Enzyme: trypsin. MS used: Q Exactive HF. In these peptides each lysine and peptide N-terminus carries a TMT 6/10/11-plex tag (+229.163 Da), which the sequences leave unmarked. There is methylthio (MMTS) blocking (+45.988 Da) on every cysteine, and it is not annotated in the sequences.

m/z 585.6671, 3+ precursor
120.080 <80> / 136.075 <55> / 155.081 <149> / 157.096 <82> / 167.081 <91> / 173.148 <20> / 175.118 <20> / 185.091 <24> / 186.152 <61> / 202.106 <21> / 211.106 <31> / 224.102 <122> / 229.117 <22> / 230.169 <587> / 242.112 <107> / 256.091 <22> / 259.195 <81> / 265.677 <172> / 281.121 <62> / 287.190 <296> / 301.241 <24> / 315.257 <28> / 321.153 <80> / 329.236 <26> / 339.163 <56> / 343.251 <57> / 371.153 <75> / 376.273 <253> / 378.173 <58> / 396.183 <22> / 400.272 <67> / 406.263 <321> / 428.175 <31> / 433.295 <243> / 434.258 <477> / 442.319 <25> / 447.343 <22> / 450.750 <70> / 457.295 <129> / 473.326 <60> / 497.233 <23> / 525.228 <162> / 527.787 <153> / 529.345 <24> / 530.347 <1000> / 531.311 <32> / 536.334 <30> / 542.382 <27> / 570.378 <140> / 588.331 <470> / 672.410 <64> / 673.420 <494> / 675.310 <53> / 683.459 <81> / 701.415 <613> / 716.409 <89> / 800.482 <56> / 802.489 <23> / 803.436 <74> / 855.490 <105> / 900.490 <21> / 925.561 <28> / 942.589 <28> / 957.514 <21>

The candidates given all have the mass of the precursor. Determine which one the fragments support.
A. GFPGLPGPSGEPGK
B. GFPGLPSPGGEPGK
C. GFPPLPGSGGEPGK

The answer is A. Matching b and y ions: 16 for A, 12 for B and 8 for C.

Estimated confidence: highly likely
Assignments: 120.080 -> Imm-F, 155.081 -> PG internal, 157.096 -> PS-CO internal, 167.081 -> PS-H2O internal, 185.091 -> PS internal, 224.102 -> GPS-H2O internal, 230.169 -> cleaved tag, 242.112 -> GPS internal, 259.195 -> a1, 265.677 -> y3 2+, 287.190 -> b1, 339.163 -> PGPS internal, 371.153 -> PSGE internal, 376.273 -> y1, 396.183 -> PGPSG internal, 406.263 -> a2, 433.295 -> y2, 434.258 -> b2, 450.750 -> y7 2+, 525.228 -> PGPSGE internal, 527.787 -> y9 2+, 530.347 -> y3, 531.311 -> b3, 588.331 -> b4, 673.420 -> a5, 701.415 -> b5, 716.409 -> y5, 803.436 -> y6, 855.490 -> b7, 900.490 -> y7, 957.514 -> y8